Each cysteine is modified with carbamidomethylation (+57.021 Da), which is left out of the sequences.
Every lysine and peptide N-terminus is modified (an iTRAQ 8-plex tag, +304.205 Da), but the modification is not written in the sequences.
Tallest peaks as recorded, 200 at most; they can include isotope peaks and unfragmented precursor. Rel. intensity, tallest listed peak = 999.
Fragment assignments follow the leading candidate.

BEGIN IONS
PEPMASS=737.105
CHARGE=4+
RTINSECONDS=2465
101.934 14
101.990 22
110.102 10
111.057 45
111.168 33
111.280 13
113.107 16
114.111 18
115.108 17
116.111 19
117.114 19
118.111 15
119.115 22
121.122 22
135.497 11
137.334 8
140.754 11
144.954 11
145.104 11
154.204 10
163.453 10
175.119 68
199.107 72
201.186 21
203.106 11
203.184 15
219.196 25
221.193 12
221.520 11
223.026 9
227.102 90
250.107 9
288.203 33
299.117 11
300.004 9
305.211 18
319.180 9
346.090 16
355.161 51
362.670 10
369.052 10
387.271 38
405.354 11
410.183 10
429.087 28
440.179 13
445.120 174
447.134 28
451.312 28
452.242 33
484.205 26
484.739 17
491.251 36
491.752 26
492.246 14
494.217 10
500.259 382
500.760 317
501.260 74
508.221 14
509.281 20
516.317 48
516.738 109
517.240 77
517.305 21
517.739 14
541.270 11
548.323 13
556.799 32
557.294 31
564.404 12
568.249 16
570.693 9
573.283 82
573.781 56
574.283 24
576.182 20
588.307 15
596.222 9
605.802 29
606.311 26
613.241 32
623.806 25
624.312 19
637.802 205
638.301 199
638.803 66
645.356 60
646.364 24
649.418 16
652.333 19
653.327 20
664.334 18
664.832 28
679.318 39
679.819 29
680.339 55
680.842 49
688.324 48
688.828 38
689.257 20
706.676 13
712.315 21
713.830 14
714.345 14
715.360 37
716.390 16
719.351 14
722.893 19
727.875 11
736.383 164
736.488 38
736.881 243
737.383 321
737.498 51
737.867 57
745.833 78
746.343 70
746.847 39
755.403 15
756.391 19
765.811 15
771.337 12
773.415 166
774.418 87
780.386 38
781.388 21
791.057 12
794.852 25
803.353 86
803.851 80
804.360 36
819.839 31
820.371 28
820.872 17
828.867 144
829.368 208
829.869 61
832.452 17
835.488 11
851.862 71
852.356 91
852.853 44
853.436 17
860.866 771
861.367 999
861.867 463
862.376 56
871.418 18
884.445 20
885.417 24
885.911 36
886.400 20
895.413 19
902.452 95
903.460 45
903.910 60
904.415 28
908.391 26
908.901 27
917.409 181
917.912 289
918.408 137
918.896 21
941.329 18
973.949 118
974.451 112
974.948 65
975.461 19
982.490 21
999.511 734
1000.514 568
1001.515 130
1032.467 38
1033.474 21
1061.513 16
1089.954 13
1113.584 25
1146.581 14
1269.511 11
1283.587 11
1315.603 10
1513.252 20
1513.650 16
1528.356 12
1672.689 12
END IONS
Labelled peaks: 175.119 (y1), 288.203 (y2), 387.271 (y3), 516.317 (y4), 645.356 (y5), 773.415 (y6), 902.452 (y7), 999.511 (y8), 500.259 (y8^2), 556.799 (y9^2), 574.283 (y19^4), 452.242 (b1), 652.333 (b3), 780.386 (b4), 1032.467 (b6), 516.738 (b6^2), 573.283 (b7^2), 637.802 (b8^2), 688.324 (b9^2), 745.833 (b10^2), 803.353 (b11^2), 860.866 (b12^2), 917.409 (b13^2), 973.949 (b14^2), 755.403 (y6-H2O), 756.391 (y6-NH3), 884.445 (y7-H2O), 982.490 (y8-NH3), 491.251 (y8-H2O^2), 716.390 (b4-CH4SO), 853.436 (b5-CH4SO), 508.221 (b6-NH3^2), 679.318 (b9-H2O^2), 851.862 (b12-H2O^2), 852.356 (b12-NH3^2), 199.107 (internal PE-CO), 227.102 (internal PE), 346.090 (internal DDD), 355.161 (internal PEQ), 447.134 (internal TDDD), 484.205 (internal PEQE), 613.241 (internal PEQEE), 712.315 (internal PEQEEV), 305.211 (whole tag), 113.107 (reporter ion), 114.111 (reporter ion), 115.108 (reporter ion), 116.111 (reporter ion), 117.114 (reporter ion), 118.111 (reporter ion), 119.115 (reporter ion), 121.122 (reporter ion), 491.752 (y8-H2O^2 isotope), 492.246 (y8-H2O^2 2nd isotope), 500.760 (y8^2 isotope), 501.260 (y8^2 2nd isotope), 517.240 (b6^2 isotope), 517.739 (b6^2 2nd isotope), 557.294 (y9^2 isotope), 573.781 (b7^2 isotope), 638.301 (b8^2 isotope), 638.803 (b8^2 2nd isotope), 646.364 (y5 isotope), 679.819 (b9-H2O^2 isotope), 688.828 (b9^2 isotope), 746.343 (b10^2 isotope), 746.847 (b10^2 2nd isotope), 774.418 (y6 isotope), 781.388 (b4 isotope), 803.851 (b11^2 isotope), 804.360 (b11^2 2nd isotope), 852.853 (b12-NH3^2 isotope), 861.367 (b12^2 isotope), 861.867 (b12^2 2nd isotope), 862.376 (b12^2 3rd isotope), 903.460 (y7 isotope), 917.912 (b13^2 isotope), 918.408 (b13^2 2nd isotope), 918.896 (b13^2 3rd isotope), 974.451 (b14^2 isotope), 974.948 (b14^2 2nd isotope), 975.461 (b14^2 3rd isotope), 1000.514 (y8 isotope), 1001.515 (y8 2nd isotope), 1033.474 (b6 isotope)
Proposed peptides:
1) M[+15.9949]AEQHDLETDDDLLPEQEEVIR (confidence 98%)
Modifications: oxidation on M1
Chemical formula: C116[13C]7H197N32[15N]O48S
Explained intensity: 73%
Bonds covered: 19 of 21
Protein: Ecm29 proteasome adaptor and scaffold (Ecpas, A0A8I6A123)
Precursor neutral mass: 2944.391 Da
Order taken from the database: A2-E3, H5-D6

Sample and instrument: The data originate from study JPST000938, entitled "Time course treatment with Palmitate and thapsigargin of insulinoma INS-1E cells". Taxon: Rattus rattus. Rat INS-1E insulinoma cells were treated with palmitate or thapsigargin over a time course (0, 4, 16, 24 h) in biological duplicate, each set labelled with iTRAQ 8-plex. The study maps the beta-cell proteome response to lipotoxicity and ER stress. Recorded for this sample: material: INS-1E insulinoma cells; strain: INS-1E. Peptides were produced with trypsin as the protease. MS/MS on LTQ Orbitrap Velos, fragmentation by HCD.